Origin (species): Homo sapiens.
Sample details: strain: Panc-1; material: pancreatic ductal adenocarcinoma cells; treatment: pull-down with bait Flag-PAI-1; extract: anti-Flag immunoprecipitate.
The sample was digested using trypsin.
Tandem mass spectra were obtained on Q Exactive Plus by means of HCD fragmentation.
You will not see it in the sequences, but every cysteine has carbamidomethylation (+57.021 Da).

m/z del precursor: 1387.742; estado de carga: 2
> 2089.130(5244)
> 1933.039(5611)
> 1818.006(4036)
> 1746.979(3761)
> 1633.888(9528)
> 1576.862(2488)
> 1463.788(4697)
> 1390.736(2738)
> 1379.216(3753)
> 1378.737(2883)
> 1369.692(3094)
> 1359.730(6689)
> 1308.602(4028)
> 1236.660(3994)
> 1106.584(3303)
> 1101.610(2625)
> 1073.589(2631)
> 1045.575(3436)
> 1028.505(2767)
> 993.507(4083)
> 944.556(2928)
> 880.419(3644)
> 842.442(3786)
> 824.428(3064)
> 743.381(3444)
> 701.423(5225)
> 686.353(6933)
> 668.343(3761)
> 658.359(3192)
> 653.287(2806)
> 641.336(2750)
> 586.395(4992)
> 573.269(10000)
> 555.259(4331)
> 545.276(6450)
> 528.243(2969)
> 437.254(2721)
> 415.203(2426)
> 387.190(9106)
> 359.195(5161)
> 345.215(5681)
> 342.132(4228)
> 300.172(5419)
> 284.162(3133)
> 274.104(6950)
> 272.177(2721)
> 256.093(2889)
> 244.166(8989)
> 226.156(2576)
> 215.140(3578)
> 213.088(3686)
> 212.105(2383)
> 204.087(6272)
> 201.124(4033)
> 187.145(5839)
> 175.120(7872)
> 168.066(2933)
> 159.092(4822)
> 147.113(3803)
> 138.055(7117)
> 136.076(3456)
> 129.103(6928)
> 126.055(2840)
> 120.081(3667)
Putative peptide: GTDLWLGVDALGLNIYEKDDKLTPK
Chance of being right: 0.99
Next best: nothing close
Modifications: none
Molecular formula: C126H200N30O40
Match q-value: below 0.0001
Protein: Ezrin (EZR, P15311)
Location: 213-237
Taxon: Homo sapiens
Measured neutral mass: 2773.469 Da
Residues whose order the peaks leave open: G1-D3, N14-I15, K18-D19, K21-L22
Assigned peaks: y1-H2O = 129.103, immonium Y = 136.076, y1 = 147.113, immonium W = 159.092, int LT-CO = 187.145, int LT = 215.140, y2-H2O = 226.156, y2 = 244.166, b3-H2O = 256.093, int LW-CO = 272.177, b3 = 274.104, int LW = 300.172, y3 = 345.215, a4 = 359.195, b4 = 387.190, a5 = 545.276, b5-H2O = 555.259, b5 = 573.269, y5 = 586.395, a6 = 658.359, b6-H2O = 668.343, b6 = 686.353, y6 = 701.423, b7 = 743.381, b8-H2O = 824.428, b8 = 842.442, y8 = 944.556, b10 = 1028.505, y9 = 1073.589, y20 2+ = 1101.610, y10 = 1236.660, precursor-H2O 2+ = 1378.737, precursor-NH3 2+ = 1379.216, y12 = 1463.788, y13 = 1576.862, y14 = 1633.888, y15 = 1746.979, y16 = 1818.006, y17 = 1933.039, y19 = 2089.130